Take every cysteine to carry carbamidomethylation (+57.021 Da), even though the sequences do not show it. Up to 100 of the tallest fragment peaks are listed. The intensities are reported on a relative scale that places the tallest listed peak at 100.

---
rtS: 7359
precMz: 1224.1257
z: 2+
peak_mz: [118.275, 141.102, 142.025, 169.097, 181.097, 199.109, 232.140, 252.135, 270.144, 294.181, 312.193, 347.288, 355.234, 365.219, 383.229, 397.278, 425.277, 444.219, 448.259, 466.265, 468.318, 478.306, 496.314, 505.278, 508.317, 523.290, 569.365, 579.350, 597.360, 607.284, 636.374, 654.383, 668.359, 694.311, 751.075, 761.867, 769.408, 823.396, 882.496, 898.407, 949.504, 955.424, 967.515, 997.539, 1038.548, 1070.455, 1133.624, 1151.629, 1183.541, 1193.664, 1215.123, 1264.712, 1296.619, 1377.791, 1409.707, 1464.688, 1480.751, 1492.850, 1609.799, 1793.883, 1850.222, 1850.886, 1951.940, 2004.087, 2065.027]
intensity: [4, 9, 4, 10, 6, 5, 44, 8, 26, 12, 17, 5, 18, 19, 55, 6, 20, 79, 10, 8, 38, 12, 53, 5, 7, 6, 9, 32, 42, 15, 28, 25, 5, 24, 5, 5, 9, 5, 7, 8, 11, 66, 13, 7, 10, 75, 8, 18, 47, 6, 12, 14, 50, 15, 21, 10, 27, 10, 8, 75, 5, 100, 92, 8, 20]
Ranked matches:
1) APTLLTGPSEALLIDGGFSYPDGR - 99%
Mass error: -0.5 ppm
Backbone bonds with an ion: 18 of 23
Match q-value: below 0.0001
Precursor neutral mass: 2446.237 Da
Residues whose order the peaks leave open: A1-P2, P8-S9, G17-F18, P21-D22, G23-R24
Fragment ions: a2+ (141.102) | b2+ (169.097) | int. PT-H2O (181.097) | int. PT (199.109) | y2+ (232.140) | b3-H2O+ (252.135) | b3+ (270.144) | int. PTL-H2O (294.181) | int. PTL (312.193) | a4+ (355.234) | b4-H2O+ (365.219) | b4+ (383.229) | int. PTLL (425.277) | y4+ (444.219) | a5+ (468.318) | b5-H2O+ (478.306) | b5+ (496.314) | a6+ (569.365) | b6-H2O+ (579.350) | b6+ (597.360) | y5+ (607.284) | b7-H2O+ (636.374) | b7+ (654.383) | y6+ (694.311) | y8+ (898.407) | b10-H2O+ (949.504) | y9+ (955.424) | b10+ (967.515) | b11+ (1038.548) | y10+ (1070.455) | b12-H2O+ (1133.624) | b12+ (1151.629) | y11+ (1183.541) | p-H2O++ (1215.123) | b13+ (1264.712) | y12+ (1296.619) | b14+ (1377.791) | y13+ (1409.707) | y14+ (1480.751) | y15+ (1609.799) | y17+ (1793.883) | y18+ (1850.886) | y19+ (1951.940) | y20+ (2065.027)

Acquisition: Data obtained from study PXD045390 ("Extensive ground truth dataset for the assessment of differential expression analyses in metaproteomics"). Proteolytic enzyme: trypsin. For these measurements the instrument was Orbitrap Exploris 480 and fragmentation was done by HCD.